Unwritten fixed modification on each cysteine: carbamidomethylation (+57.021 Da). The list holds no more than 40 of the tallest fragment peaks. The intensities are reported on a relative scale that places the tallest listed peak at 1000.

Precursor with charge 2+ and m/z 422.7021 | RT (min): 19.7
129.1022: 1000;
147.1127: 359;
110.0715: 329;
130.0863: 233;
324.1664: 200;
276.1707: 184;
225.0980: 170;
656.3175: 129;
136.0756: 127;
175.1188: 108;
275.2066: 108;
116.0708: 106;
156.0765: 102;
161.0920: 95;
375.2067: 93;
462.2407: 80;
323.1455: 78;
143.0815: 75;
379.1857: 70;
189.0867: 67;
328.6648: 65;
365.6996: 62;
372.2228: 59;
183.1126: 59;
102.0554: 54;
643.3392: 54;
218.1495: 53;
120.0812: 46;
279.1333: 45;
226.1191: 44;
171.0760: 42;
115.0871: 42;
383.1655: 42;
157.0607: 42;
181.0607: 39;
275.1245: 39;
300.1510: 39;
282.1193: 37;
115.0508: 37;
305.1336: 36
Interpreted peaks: 147.1127 [y1 +K], 375.2067 [y3 +PM], 462.2407 [y4 +S], 300.1510 [y5 2+ +H], 656.3175 [y6 +G], 328.6648 [y6 2+], 379.1857 [y7 2+ +T], 189.0867 [b2 +ST], 383.1655 [b4 +GH], 129.1022 [y1-H2O], 130.0863 [y1-NH3], 171.0760 [b2-H2O], 275.1245 [b6-H2O 2+], 161.0920 [a2], 282.1193 [internal GHS], 110.0715 [H immonium]
Top hit: STGHSPMK, probability 99%
Mods: none
Monoisotopic mass: 843.3909 Da
Explained intensity: 58%
Cleavages seen: 6 of 7
Protein: Trans-2,3-enoyl-CoA reductase-like (Tecrl, Q8BFZ1)
Protein positions: 206-213
Protein's organism: Mus musculus
Measured neutral mass: 843.390 Da

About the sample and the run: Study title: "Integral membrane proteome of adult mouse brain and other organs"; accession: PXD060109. Organism of origin: Mus musculus. Experimental condition: genotype: wild type; material: heart; extract: integral membrane fraction (carbonate-extracted); time: adult. Protein cleavage by trypsin.